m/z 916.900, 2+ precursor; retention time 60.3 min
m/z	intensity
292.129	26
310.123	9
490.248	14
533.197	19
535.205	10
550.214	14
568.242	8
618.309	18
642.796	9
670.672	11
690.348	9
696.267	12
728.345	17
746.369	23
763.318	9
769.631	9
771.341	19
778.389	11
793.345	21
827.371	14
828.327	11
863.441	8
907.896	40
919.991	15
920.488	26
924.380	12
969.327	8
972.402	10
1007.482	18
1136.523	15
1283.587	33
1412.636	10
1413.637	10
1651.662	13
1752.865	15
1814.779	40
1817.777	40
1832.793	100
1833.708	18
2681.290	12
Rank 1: YQEEFENFQQDLDK, probability 99%
Mods: none
Molecular formula: C81H113N19O30
Theoretical neutral mass: 1831.7901 Da
Explained intensity: 48%
Bond coverage: 8 of 13
Annotated peaks:
490.25 y4
618.31 y5
746.37 y6
1007.48 y8
1136.52 y9
1283.59 y10
1412.64 y11
771.34 y12++
292.13 b2
550.21 b4
907.90 precursor-H2O++
1832.79 precursor
535.21 internal EEFE
1413.64 y11 iso1

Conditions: Protein digestion was performed with trypsin. The spectra were recorded on timsTOF Pro.